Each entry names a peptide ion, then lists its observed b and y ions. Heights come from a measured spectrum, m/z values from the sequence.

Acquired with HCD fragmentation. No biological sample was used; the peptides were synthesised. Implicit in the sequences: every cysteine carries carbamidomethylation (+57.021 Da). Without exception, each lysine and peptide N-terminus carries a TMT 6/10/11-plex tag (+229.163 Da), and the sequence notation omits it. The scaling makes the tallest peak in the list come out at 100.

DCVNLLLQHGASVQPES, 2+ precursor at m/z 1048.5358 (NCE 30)
m/z 235.092 height 2.0 annotation y2;
m/z 332.145 height 20.0 annotation y3;
m/z 345.197 height 6.0 annotation b1;
m/z 460.204 height 5.0 annotation y4;
m/z 505.228 height 2.0 annotation b2;
m/z 604.296 height 3.0 annotation b3;
m/z 661.858 height 12.0 annotation b9(2+);
m/z 690.369 height 22.0 annotation b10(2+);
m/z 718.339 height 8.0 annotation b4;
m/z 725.887 height 33.0 annotation b11(2+);
m/z 769.403 height 27.0 annotation b12(2+);
m/z 774.363 height 2.0 annotation y8;
m/z 796.426 height 3.0 annotation y15(2+);
m/z 818.938 height 17.0 annotation b13(2+);
m/z 831.423 height 13.0 annotation b5;
m/z 882.967 height 100.0 annotation b14(2+);
m/z 911.422 height 8.0 annotation y9;
m/z 931.493 height 2.0 annotation b15(2+);
m/z 944.507 height 18.0 annotation b6;
m/z 996.015 height 13.0 annotation b16(2+);
m/z 1057.591 height 17.0 annotation b7;
m/z 1152.564 height 2.0 annotation y11;
m/z 1185.650 height 19.0 annotation b8;
m/z 1265.648 height 1.0 annotation y12;
m/z 1322.709 height 5.0 annotation b9;
m/z 1379.730 height 2.0 annotation b10;
m/z 1450.767 height 1.0 annotation b11;
m/z 1537.799 height 1.0 annotation b12;
m/z 1636.868 height 2.0 annotation b13;
m/z 1764.926 height 1.0 annotation b14

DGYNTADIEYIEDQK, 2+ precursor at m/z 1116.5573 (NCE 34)
m/z 345.197 height 29.0 annotation b1;
m/z 376.276 height 28.0 annotation y1;
m/z 402.219 height 10.0 annotation b2;
m/z 504.334 height 100.0 annotation y2;
m/z 565.282 height 20.0 annotation b3;
m/z 619.361 height 29.0 annotation y3;
m/z 679.325 height 19.0 annotation b4;
m/z 748.404 height 25.0 annotation y4;
m/z 780.373 height 15.0 annotation b5;
m/z 851.410 height 12.0 annotation b6;
m/z 861.488 height 16.0 annotation y5;
m/z 966.437 height 78.0 annotation b7;
m/z 1024.551 height 26.0 annotation y6;
m/z 1079.521 height 19.0 annotation b8;
m/z 1153.594 height 16.0 annotation y7;
m/z 1208.563 height 31.0 annotation b9;
m/z 1266.678 height 29.0 annotation y8;
m/z 1371.627 height 13.0 annotation b10;
m/z 1381.705 height 8.0 annotation y9;
m/z 1452.742 height 9.0 annotation y10;
m/z 1484.711 height 9.0 annotation b11;
m/z 1613.753 height 6.0 annotation b12;
m/z 1728.780 height 15.0 annotation b13

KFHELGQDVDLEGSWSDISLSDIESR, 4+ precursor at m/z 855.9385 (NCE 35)
m/z 175.119 height 5.0 annotation y1;
m/z 262.151 height 16.0 annotation y2;
m/z 391.194 height 6.0 annotation y3;
m/z 436.281 height 4.0 annotation b3(2+);
m/z 471.935 height 10.0 annotation b8(3+);
m/z 500.803 height 10.0 annotation b4(2+);
m/z 504.278 height 18.0 annotation y4;
m/z 504.957 height 1.0 annotation b9(3+);
m/z 543.300 height 23.0 annotation b10(3+);
m/z 557.345 height 9.0 annotation b5(2+);
m/z 580.994 height 3.0 annotation b11(3+);
m/z 585.855 height 4.0 annotation b6(2+);
m/z 587.428 height 4.0 annotation b1;
m/z 619.305 height 11.0 annotation y5;
m/z 624.009 height 4.0 annotation b12(3+);
m/z 643.016 height 2.0 annotation b13(3+);
m/z 649.885 height 10.0 annotation b7(2+);
m/z 706.337 height 29.0 annotation y6;
m/z 707.398 height 44.0 annotation b8(2+);
m/z 734.497 height 2.0 annotation b2;
m/z 756.932 height 18.0 annotation b9(2+);
m/z 801.406 height 2.0 annotation b17(3+);
m/z 814.446 height 100.0 annotation b10(2+);
m/z 819.421 height 20.0 annotation y7;
m/z 870.988 height 26.0 annotation b11(2+);
m/z 906.453 height 56.0 annotation y8;
m/z 935.509 height 31.0 annotation b12(2+);
m/z 964.020 height 17.0 annotation b13(2+);
m/z 1000.598 height 4.0 annotation b4;
m/z 1007.536 height 14.0 annotation b14(2+);
m/z 1019.537 height 17.0 annotation y9;
m/z 1113.682 height 2.0 annotation b5;
m/z 1134.564 height 17.0 annotation y10;
m/z 1201.605 height 9.0 annotation b17(2+);
m/z 1221.596 height 26.0 annotation y11;
m/z 1298.762 height 1.0 annotation b7;
m/z 1407.675 height 5.0 annotation y12;
m/z 1413.789 height 1.0 annotation b8;
m/z 1551.729 height 2.0 annotation y14

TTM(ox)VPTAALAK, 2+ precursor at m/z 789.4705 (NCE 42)
m/z 331.218 height 60.0 annotation b1;
m/z 376.276 height 96.9 annotation y1;
m/z 432.266 height 100.0 annotation b2;
m/z 447.313 height 86.1 annotation y2;
m/z 560.397 height 47.7 annotation y3;
m/z 579.301 height 50.8 annotation b3;
m/z 631.434 height 38.5 annotation y4;
m/z 678.369 height 16.9 annotation b4;
m/z 702.471 height 38.5 annotation y5;
m/z 803.519 height 13.8 annotation y6;
m/z 900.572 height 98.4 annotation y7;
m/z 947.507 height 3.1 annotation b7;
m/z 999.640 height 9.2 annotation y8;
m/z 1018.544 height 3.1 annotation b8

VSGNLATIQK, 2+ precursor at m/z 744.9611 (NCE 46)
m/z 329.239 height 61.0 annotation b1;
m/z 376.276 height 46.0 annotation y1;
m/z 416.271 height 27.0 annotation b2;
m/z 473.292 height 24.0 annotation b3;
m/z 504.334 height 33.0 annotation y2;
m/z 587.335 height 100.0 annotation b4;
m/z 617.418 height 13.0 annotation y3;
m/z 700.419 height 44.0 annotation b5;
m/z 718.466 height 11.0 annotation y4;
m/z 771.456 height 36.0 annotation b6;
m/z 789.503 height 7.0 annotation y5;
m/z 872.504 height 13.0 annotation b7;
m/z 902.587 height 2.0 annotation y6;
m/z 985.588 height 2.0 annotation b8;
m/z 1160.684 height 1.0 annotation y9

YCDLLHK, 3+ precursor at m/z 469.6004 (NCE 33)
m/z 257.171 height 100.0 annotation y2(2+);
m/z 313.713 height 10.0 annotation y3(2+);
m/z 370.255 height 7.0 annotation y4(2+);
m/z 376.276 height 65.0 annotation y1;
m/z 393.234 height 6.0 annotation b1;
m/z 507.784 height 2.0 annotation y6(2+);
m/z 513.335 height 68.0 annotation y2;
m/z 516.263 height 2.0 annotation b6(2+);
m/z 553.264 height 5.0 annotation b2;
m/z 626.419 height 8.0 annotation y3;
m/z 668.291 height 73.0 annotation b3;
m/z 781.375 height 34.0 annotation b4;
m/z 894.459 height 14.0 annotation b5

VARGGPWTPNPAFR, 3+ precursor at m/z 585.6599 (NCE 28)
m/z 175.119 height 58.0 annotation y1;
m/z 245.642 height 2.0 annotation y4(2+);
m/z 278.692 height 14.0 annotation b3(2+);
m/z 307.203 height 5.0 annotation b4(2+);
m/z 322.187 height 2.0 annotation y2;
m/z 329.239 height 5.0 annotation b1;
m/z 335.714 height 10.0 annotation b5(2+);
m/z 351.190 height 28.0 annotation y6(2+);
m/z 384.240 height 3.0 annotation b6(2+);
m/z 401.714 height 5.0 annotation y7(2+);
m/z 477.280 height 13.0 annotation b7(2+);
m/z 490.277 height 21.0 annotation y4;
m/z 527.803 height 52.0 annotation b8(2+);
m/z 604.320 height 7.0 annotation y5;
m/z 633.351 height 100.0 annotation b10(2+);
m/z 681.878 height 6.0 annotation b11(2+);
m/z 701.373 height 68.0 annotation y6;
m/z 713.871 height 7.0 annotation y13(2+);
m/z 717.396 height 67.0 annotation b12(2+);
m/z 790.930 height 36.0 annotation b13(2+);
m/z 802.421 height 13.0 annotation y7;
m/z 988.500 height 3.0 annotation y8;
m/z 1054.599 height 4.0 annotation b8;
m/z 1085.553 height 2.0 annotation y9;
m/z 1199.596 height 3.0 annotation y11

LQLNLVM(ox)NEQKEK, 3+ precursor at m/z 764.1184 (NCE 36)
m/z 343.254 height 100.0 annotation b1;
m/z 376.276 height 67.5 annotation y1;
m/z 431.792 height 19.3 annotation y3(2+);
m/z 471.313 height 90.4 annotation b2;
m/z 495.821 height 61.4 annotation y4(2+);
m/z 505.318 height 38.5 annotation y2;
m/z 560.342 height 22.9 annotation y5(2+);
m/z 584.397 height 47.0 annotation b3;
m/z 617.364 height 38.5 annotation y6(2+);
m/z 690.881 height 13.3 annotation y7(2+);
m/z 698.440 height 86.8 annotation b4;
m/z 740.416 height 8.4 annotation y8(2+);
m/z 796.958 height 6.0 annotation y9(2+);
m/z 811.524 height 77.1 annotation b5;
m/z 853.979 height 9.6 annotation y10(2+);
m/z 862.576 height 22.9 annotation y3;
m/z 910.592 height 51.8 annotation b6;
m/z 958.040 height 10.8 annotation b12(2+);
m/z 974.551 height 13.3 annotation y12(2+);
m/z 990.635 height 18.1 annotation y4;
m/z 1057.628 height 4.8 annotation b7;
m/z 1119.677 height 8.4 annotation y5;
m/z 1171.671 height 3.6 annotation b8;
m/z 1233.720 height 15.7 annotation y6;
m/z 1300.713 height 4.8 annotation b9;
m/z 1380.756 height 6.0 annotation y7;
m/z 1479.824 height 2.4 annotation y8;
m/z 1915.072 height 3.6 annotation b12

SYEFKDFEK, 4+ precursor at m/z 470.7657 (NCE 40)
m/z 376.276 height 100.0 annotation y1;
m/z 480.266 height 61.0 annotation b2;
m/z 505.318 height 49.0 annotation y2;
m/z 557.321 height 8.0 annotation b5(2+);
m/z 562.839 height 28.0 annotation y5(2+);
m/z 609.308 height 33.0 annotation b3;
m/z 614.834 height 14.0 annotation b6(2+);
m/z 636.374 height 9.0 annotation y6(2+);
m/z 652.387 height 20.0 annotation y3;
m/z 700.895 height 7.0 annotation y7(2+);
m/z 767.414 height 16.0 annotation y4

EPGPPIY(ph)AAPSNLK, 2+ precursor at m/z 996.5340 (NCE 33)
m/z 359.213 height 100.0 annotation b1;
m/z 376.276 height 19.0 annotation y1;
m/z 456.266 height 5.0 annotation b2;
m/z 489.360 height 6.0 annotation y2;
m/z 513.287 height 24.0 annotation b3;
m/z 603.403 height 5.0 annotation y3;
m/z 610.340 height 4.0 annotation b4;
m/z 690.435 height 2.0 annotation y4;
m/z 691.868 height 2.0 annotation y10(2+);
m/z 740.394 height 40.0 annotation y11(2+);
m/z 768.905 height 3.0 annotation y12(2+);
m/z 787.488 height 38.0 annotation y5;
m/z 817.431 height 74.0 annotation y13(2+);
m/z 820.477 height 4.0 annotation b6;
m/z 858.525 height 11.0 annotation y6;
m/z 929.562 height 7.0 annotation y7;
m/z 1063.506 height 2.0 annotation b7;
m/z 1134.543 height 2.0 annotation b8;
m/z 1172.591 height 4.0 annotation y8;
m/z 1205.581 height 6.0 annotation b9;
m/z 1382.728 height 5.0 annotation y10;
m/z 1479.781 height 9.0 annotation y11;
m/z 1616.792 height 2.0 annotation b13;
m/z 1633.855 height 17.0 annotation y13

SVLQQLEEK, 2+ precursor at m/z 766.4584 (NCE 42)
m/z 317.202 height 100.0 annotation b1;
m/z 376.276 height 44.0 annotation y1;
m/z 416.271 height 85.0 annotation b2;
m/z 505.318 height 32.0 annotation y2;
m/z 529.355 height 56.0 annotation b3;
m/z 634.361 height 25.0 annotation y3;
m/z 657.413 height 47.0 annotation b4;
m/z 747.445 height 21.0 annotation y4;
m/z 785.472 height 31.0 annotation b5;
m/z 875.504 height 9.0 annotation y5;
m/z 898.556 height 10.0 annotation b6;
m/z 1003.562 height 6.0 annotation y6;
m/z 1027.599 height 8.0 annotation b7;
m/z 1116.646 height 6.0 annotation y7;
m/z 1156.641 height 3.0 annotation b8;
m/z 1215.715 height 1.0 annotation y8

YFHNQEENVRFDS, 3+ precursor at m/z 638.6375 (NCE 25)
m/z 339.184 height 40.8 annotation b3(2+);
m/z 396.206 height 94.8 annotation b4(2+);
m/z 460.235 height 100.0 annotation b5(2+);
m/z 524.246 height 25.0 annotation y4;
m/z 524.756 height 61.9 annotation b6(2+);
m/z 540.302 height 17.1 annotation b2;
m/z 589.277 height 27.6 annotation b7(2+);
m/z 619.276 height 22.4 annotation y10(2+);
m/z 623.315 height 10.5 annotation y5;
m/z 646.299 height 27.6 annotation b8(2+);
m/z 677.361 height 68.4 annotation b3;
m/z 695.833 height 18.4 annotation b9(2+);
m/z 737.358 height 26.3 annotation y6;
m/z 791.404 height 11.8 annotation b4;
m/z 866.400 height 32.9 annotation y7;
m/z 995.443 height 48.7 annotation y8;
m/z 1123.501 height 19.7 annotation y9

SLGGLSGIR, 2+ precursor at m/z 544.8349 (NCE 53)
m/z 175.119 height 100.0 annotation y1;
m/z 288.203 height 8.0 annotation y2;
m/z 317.202 height 53.0 annotation b1;
m/z 345.224 height 7.0 annotation y3;
m/z 430.286 height 16.0 annotation b2;
m/z 432.257 height 5.0 annotation y4;
m/z 487.308 height 30.0 annotation b3;
m/z 544.329 height 65.0 annotation b4;
m/z 545.341 height 15.0 annotation y5;
m/z 602.362 height 2.0 annotation y6;
m/z 657.413 height 12.0 annotation b5;
m/z 659.383 height 5.0 annotation y7;
m/z 744.445 height 7.0 annotation b6;
m/z 772.468 height 2.0 annotation y8;
m/z 801.467 height 3.0 annotation b7